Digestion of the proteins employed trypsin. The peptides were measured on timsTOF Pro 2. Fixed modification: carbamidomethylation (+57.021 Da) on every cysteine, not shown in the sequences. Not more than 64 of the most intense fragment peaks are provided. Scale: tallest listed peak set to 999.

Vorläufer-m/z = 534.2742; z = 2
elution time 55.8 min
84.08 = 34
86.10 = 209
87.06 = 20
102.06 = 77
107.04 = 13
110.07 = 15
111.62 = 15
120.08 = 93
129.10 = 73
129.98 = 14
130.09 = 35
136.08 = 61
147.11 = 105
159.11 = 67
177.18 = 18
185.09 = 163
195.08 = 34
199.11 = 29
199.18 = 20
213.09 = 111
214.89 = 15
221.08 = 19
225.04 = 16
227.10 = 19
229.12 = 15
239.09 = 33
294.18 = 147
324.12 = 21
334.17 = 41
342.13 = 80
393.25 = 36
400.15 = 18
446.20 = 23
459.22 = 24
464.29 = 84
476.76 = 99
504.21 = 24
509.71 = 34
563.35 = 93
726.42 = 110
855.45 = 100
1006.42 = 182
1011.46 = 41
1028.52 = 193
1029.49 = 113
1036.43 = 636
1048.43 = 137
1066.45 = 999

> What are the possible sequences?
DPEYVAVFK
Est. probability: 0.99

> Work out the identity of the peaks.
84.08 [imm. K-NH3], 102.06 [imm. E], 120.08 [imm. F], 129.10 [y1-H2O], 130.09 [y1-NH3], 136.08 [imm. Y], 147.11 [y1], 185.09 [a2], 195.08 [b2-H2O], 213.09 [b2], 294.18 [y2], 324.12 [b3-H2O], 334.17 [internal-YVA], 342.13 [b3], 393.25 [y3], 464.29 [y4], 476.76 [y8(2+)], 563.35 [y5], 726.42 [y6], 855.45 [y7]

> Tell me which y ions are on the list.
y1, y2, y3, y4, y5, y6, y7 and y8.

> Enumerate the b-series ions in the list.
b2 and b3.